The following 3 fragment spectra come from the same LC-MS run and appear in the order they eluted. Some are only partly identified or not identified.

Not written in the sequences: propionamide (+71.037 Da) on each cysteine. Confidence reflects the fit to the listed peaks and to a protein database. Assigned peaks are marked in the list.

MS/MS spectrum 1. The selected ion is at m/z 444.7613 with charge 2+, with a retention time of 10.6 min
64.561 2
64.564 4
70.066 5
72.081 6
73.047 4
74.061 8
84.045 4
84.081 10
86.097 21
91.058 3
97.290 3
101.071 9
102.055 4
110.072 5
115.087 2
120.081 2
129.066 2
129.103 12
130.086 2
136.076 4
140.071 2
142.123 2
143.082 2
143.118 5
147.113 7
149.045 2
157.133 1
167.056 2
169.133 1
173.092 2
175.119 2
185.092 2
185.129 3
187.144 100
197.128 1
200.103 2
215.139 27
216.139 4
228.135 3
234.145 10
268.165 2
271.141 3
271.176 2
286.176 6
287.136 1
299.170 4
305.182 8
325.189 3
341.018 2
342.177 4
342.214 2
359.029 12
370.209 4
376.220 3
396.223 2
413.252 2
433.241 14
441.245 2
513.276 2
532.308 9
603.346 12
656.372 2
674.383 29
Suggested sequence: no confident match
Neutral mass: 887.508 Da

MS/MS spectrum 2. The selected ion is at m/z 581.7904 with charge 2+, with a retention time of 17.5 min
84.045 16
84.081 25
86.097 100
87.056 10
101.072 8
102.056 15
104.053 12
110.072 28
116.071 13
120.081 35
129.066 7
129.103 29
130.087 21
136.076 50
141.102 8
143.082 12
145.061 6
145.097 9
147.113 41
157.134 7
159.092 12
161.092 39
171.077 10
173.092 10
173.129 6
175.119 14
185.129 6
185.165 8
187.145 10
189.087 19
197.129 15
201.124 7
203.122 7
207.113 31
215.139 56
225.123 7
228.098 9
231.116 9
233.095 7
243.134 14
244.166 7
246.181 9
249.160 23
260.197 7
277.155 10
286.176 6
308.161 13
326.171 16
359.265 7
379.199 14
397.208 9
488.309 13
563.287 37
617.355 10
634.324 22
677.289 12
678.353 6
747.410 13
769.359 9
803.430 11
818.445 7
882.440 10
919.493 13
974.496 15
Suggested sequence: not identified
Neutral mass: 1161.566 Da
Part of the spectrum fits: EITALAPSTMK (2+), giving y1 147.113, b2 243.134, y3 379.199, y5 563.287, y6 634.324, y7 747.410, y8 818.445, y9 919.493

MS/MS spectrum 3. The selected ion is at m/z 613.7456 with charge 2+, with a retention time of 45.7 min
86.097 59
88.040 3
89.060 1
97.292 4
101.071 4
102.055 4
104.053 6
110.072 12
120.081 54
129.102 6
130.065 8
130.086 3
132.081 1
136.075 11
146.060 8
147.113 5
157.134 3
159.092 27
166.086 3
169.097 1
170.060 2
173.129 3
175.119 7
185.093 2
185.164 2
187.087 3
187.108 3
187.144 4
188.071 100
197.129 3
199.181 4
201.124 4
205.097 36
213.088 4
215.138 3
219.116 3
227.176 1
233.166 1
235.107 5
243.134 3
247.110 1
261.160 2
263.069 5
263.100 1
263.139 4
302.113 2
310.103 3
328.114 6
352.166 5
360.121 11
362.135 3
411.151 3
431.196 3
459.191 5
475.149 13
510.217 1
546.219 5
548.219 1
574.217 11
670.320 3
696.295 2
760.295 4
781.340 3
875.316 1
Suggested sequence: no confident match
Neutral mass: 1225.477 Da

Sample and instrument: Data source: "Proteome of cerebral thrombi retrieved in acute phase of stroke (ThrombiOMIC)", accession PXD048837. The sample was taken from Homo sapiens. Experimental condition: material: cerebral thrombus; clinical group: acute ischemic stroke with large vessel occlusion; treatment: mechanical thrombectomy; extract: gel portion 130-40 kDa, in-gel tryptic digest. Enzyme: trypsin. Acquired on Q Exactive with HCD.